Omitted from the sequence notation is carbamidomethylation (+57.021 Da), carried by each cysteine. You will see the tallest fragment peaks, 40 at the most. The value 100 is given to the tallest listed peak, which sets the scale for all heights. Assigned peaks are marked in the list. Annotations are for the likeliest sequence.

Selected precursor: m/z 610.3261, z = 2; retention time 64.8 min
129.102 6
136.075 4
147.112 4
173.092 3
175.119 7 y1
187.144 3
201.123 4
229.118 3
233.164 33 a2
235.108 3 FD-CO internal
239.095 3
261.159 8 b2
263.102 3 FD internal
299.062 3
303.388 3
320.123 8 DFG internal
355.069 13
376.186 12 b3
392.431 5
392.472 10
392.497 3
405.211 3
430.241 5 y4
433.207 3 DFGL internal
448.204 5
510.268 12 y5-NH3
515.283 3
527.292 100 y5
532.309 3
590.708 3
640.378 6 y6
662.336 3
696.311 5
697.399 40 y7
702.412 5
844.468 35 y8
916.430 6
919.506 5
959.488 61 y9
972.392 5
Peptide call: LFDFGLPPSAR
Certainty: 99%
PTMs: none; Theoretical neutral mass: 1218.6397 Da; Mass error: -1.7 ppm; Explained intensity: 76%; Bonds covered: 7 of 10; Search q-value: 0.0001; From protein: Arrestin_C domain-containing protein (A0A3Q0KKE8); Location: 22-32; Organism: Schistosoma mansoni; Observed mass: 1218.638 Da

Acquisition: Derived from Schistosoma mansoni. Recorded for this sample: material: esophageal fragment of adult worm; time: adult, 45 days after mouse infection. Digestion of the proteins employed trypsin. The instrument was Q Exactive HF.